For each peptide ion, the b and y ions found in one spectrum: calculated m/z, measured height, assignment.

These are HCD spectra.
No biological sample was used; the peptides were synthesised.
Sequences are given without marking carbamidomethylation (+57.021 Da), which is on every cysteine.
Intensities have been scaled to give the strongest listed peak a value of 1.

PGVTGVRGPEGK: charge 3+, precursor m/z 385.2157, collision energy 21
{528.793, 1.00} [y11++]
{475.756, 0.43} [b10++]
{204.134, 0.21} [y2+]
{450.749, 0.19} [y9++]
{155.081, 0.19} [b2+]
{500.283, 0.14} [y10++]
{504.267, 0.09} [b11++]
{147.113, 0.08} [y1+]
{254.150, 0.07} [b3+]

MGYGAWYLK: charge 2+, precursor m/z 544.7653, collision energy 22
{957.483, 1.00} [y8+]
{737.398, 0.54} [y6+]
{900.461, 0.45} [y7+]
{450.734, 0.28} [y7++]
{189.069, 0.28} [b2+]
{352.133, 0.16} [b3+]
{147.113, 0.12} [y1+]
{680.377, 0.11} [y5+]
{609.340, 0.11} [y4+]
{942.418, 0.06} [b8+]
{260.197, 0.06} [y2+]
{423.260, 0.06} [y3+]
{480.191, 0.04} [b5+]
{829.334, 0.03} [b7+]
{479.245, 0.03} [y8++]
{409.154, 0.03} [b4+]
{666.270, 0.02} [b6+]

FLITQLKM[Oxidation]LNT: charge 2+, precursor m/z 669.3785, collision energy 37
{261.160, 1.00} [b2+]
{622.323, 0.14} [y5+]
{120.066, 0.11} [y1+]
{735.407, 0.10} [y6+]
{603.350, 0.08} [b5+]
{234.108, 0.06} [y2+]
{964.513, 0.06} [y8+]
{716.434, 0.06} [b6+]
{374.244, 0.05} [b3+]
{494.228, 0.04} [y4+]

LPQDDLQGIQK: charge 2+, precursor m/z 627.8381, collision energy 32
{571.296, 1.00} [y10++]
{916.473, 0.25} [y8+]
{1044.532, 0.18} [y9+]
{445.277, 0.11} [y4+]
{275.171, 0.07} [y2+]
{686.420, 0.07} [y6+]
{801.446, 0.07} [y7+]
{1141.585, 0.06} [y10+]
{867.421, 0.06} [b8+]
{211.144, 0.05} [b2+]
{147.113, 0.05} [y1+]
{573.336, 0.05} [y5+]
{569.257, 0.05} [b5+]
{522.770, 0.03} [y9++]
{980.505, 0.02} [b9+]
{388.255, 0.01} [y3+]
{339.203, 0.01} [b3+]
{810.399, 0.01} [b7+]
{682.341, 0.01} [b6+]
{1108.563, 0.01} [b10+]

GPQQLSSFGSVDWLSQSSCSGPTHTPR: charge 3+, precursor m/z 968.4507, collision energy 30
{1401.618, 1.00} [y13+]
{1190.535, 0.83} [y22++]
{1186.527, 0.81} [y11+]
{272.172, 0.74} [y2+]
{283.140, 0.67} [b3+]
{411.199, 0.61} [b4+]
{373.219, 0.57} [y3+]
{524.283, 0.55} [b5+]
{1099.495, 0.54} [y10+]
{1147.019, 0.49} [y21++]
{1247.077, 0.45} [y23++]
{765.400, 0.42} [y7+]
{701.312, 0.42} [y13++]
{850.894, 0.42} [y15++]
{155.081, 0.36} [b2+]
{1029.969, 0.23} [y19++]
{175.119, 0.22} [y1+]
{1012.463, 0.22} [y9+]
{852.432, 0.21} [y8+]
{1103.503, 0.19} [y20++]
{1311.106, 0.16} [y24++]
{1815.808, 0.16} [y16+]
{510.278, 0.15} [y4+]

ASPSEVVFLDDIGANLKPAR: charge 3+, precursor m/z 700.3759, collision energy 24
{764.928, 1.00} [y14++]
{715.394, 0.88} [y13++]
{971.026, 0.47} [y18++]
{814.462, 0.45} [y15++]
{641.859, 0.32} [y12++]
{922.499, 0.26} [y17++]
{878.983, 0.25} [y16++]
{585.317, 0.21} [y11++]
{159.076, 0.16} [b2+]
{571.272, 0.15} [b6+]
{343.209, 0.13} [y3+]
{470.290, 0.09} [y9++]
{670.341, 0.09} [b7+]
{826.489, 0.08} [y8+]
{527.804, 0.07} [y10++]
{472.204, 0.07} [b5+]
{927.486, 0.05} [b18++]
{471.304, 0.05} [y4+]
{413.748, 0.04} [y8++]
{343.161, 0.04} [b4+]
{930.493, 0.04} [b9+]
{1169.627, 0.03} [y11+]
{817.409, 0.03} [b8+]
{698.431, 0.03} [y6+]
{939.573, 0.03} [y9+]
{1429.780, 0.02} [y13+]
{584.388, 0.02} [y5+]
{1054.600, 0.02} [y10+]
{963.004, 0.02} [b19++]
{1282.711, 0.02} [y12+]
{349.719, 0.01} [y6++]
{256.129, 0.01} [b3+]

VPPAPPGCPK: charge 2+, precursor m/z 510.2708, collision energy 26
{460.737, 1.00} [y9++]
{823.413, 0.73} [y8+]
{655.323, 0.27} [y6+]
{197.128, 0.25} [b2+]
{328.165, 0.09} [y6++]
{412.210, 0.09} [y8++]
{365.218, 0.06} [b4+]
{726.360, 0.04} [y7+]
{558.270, 0.02} [y5+]
{294.181, 0.02} [b3+]
{920.466, 0.01} [y9+]
{244.166, 0.01} [y2+]
{147.113, 0.01} [y1+]

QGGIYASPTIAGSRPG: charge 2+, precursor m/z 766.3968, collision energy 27
{855.468, 1.00} [y9+]
{942.500, 0.83} [y10+]
{1176.601, 0.74} [y12+]
{1013.537, 0.69} [y11+]
{356.193, 0.29} [b4+]
{243.109, 0.28} [b3+]
{544.284, 0.28} [y6+]
{473.247, 0.18} [y5+]
{186.087, 0.10} [b2+]
{519.256, 0.08} [b5+]
{590.293, 0.07} [b6+]
{1346.706, 0.07} [y14+]
{677.325, 0.07} [b7+]
{657.368, 0.06} [y7+]
{428.238, 0.06} [y9++]
{758.416, 0.06} [y8+]
{1289.685, 0.05} [y13+]
{173.092, 0.04} [y2+]
{329.193, 0.04} [y3+]
{1403.728, 0.03} [y15+]
{471.754, 0.03} [y10++]
{588.804, 0.02} [y12++]
{416.225, 0.02} [y4+]
{680.354, 0.02} [b14++]
{988.510, 0.01} [b10+]
{1059.547, 0.01} [b11+]
{702.367, 0.01} [y15++]
{1359.702, 0.01} [b14+]

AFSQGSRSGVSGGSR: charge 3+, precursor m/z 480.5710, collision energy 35
{611.300, 1.00} [y13++]
{503.755, 0.34} [y11++]
{567.784, 0.17} [y12++]
{219.113, 0.09} [b2+]
{463.226, 0.08} [y5+]
{684.834, 0.07} [y14++]
{376.194, 0.04} [y4+]
{175.119, 0.04} [y1+]
{475.244, 0.03} [y10++]
{706.348, 0.03} [y8+]
{306.145, 0.02} [b3+]
{619.316, 0.02} [y7+]
{319.172, 0.01} [y3+]
{878.411, 0.01} [b9+]
{232.117, 0.01} [y5++]

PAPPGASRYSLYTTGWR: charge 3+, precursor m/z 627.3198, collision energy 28
{807.905, 1.00} [y14++]
{856.431, 0.92} [y15++]
{169.097, 0.22} [b2+]
{891.950, 0.18} [y16++]
{759.378, 0.15} [y13++]
{760.381, 0.05} [b15++]
{620.315, 0.03} [y5+]
{783.378, 0.03} [y6+]
{519.267, 0.03} [y4+]
{266.150, 0.03} [b3+]
{175.119, 0.02} [y1+]
{695.349, 0.01} [y11++]
{1146.558, 0.01} [y9+]
{730.868, 0.01} [y12++]

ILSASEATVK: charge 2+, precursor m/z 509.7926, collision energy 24
{792.410, 1.00} [y8+]
{227.175, 0.44} [b2+]
{905.494, 0.11} [y9+]
{147.113, 0.11} [y1+]
{634.341, 0.10} [y6+]
{705.378, 0.10} [y7+]
{314.207, 0.05} [b3+]
{453.251, 0.05} [y9++]
{547.309, 0.04} [y5+]
{773.404, 0.02} [b8+]
{396.709, 0.02} [y8++]

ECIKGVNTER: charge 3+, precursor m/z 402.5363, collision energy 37
{675.342, 1.00} [y6+]
{175.119, 0.90} [y1+]
{519.252, 0.74} [y4+]
{405.209, 0.60} [y3+]
{304.162, 0.40} [y2+]
{402.222, 0.20} [y7++]
{803.437, 0.20} [y7+]
{618.321, 0.12} [y5+]
{290.081, 0.08} [b2+]
{588.281, 0.03} [b5+]
{687.349, 0.01} [b6+]
{538.779, 0.01} [y9++]

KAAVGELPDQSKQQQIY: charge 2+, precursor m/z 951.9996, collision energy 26
{669.393, 1.00} [b7+]
{861.463, 0.96} [b16++]
{1234.606, 0.54} [y10+]
{804.921, 0.44} [b15++]
{556.309, 0.27} [b6+]
{370.245, 0.26} [b4+]
{881.473, 0.19} [b9+]
{1533.754, 0.13} [y13+]
{1009.531, 0.12} [b10+]
{852.434, 0.12} [y15++]
{740.891, 0.12} [b14++]
{1347.690, 0.12} [y11+]
{1352.717, 0.11} [b13+]
{1224.658, 0.11} [b12+]
{271.176, 0.10} [b3+]
{1022.527, 0.09} [y8+]
{1096.563, 0.09} [b11+]
{894.468, 0.09} [y7+]
{1480.775, 0.07} [b14+]
{807.436, 0.06} [y6+]
{423.224, 0.05} [y3+]
{427.266, 0.05} [b5+]
{679.341, 0.04} [y5+]
{551.282, 0.04} [y4+]
{182.081, 0.04} [y1+]
{676.862, 0.03} [b13++]
{200.139, 0.03} [b2+]
{295.165, 0.03} [y2+]
{766.446, 0.03} [b8+]
{1476.733, 0.02} [y12+]
{1137.553, 0.02} [y9+]
{816.915, 0.01} [y14++]
{887.952, 0.01} [y16++]
{617.807, 0.01} [y10++]
{1774.897, 0.01} [y16+]

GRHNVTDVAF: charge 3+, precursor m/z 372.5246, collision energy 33
{166.086, 1.00} [y1+]
{780.375, 0.92} [b7+]
{390.691, 0.80} [b7++]
{465.232, 0.34} [b4+]
{282.654, 0.32} [b5++]
{233.119, 0.30} [b4++]
{237.123, 0.24} [y2+]
{351.189, 0.16} [b3+]
{333.178, 0.13} [b6++]
{564.300, 0.10} [b5+]
{214.130, 0.06} [b2+]
{665.348, 0.04} [b6+]
{879.443, 0.02} [b8+]
{440.225, 0.02} [b8++]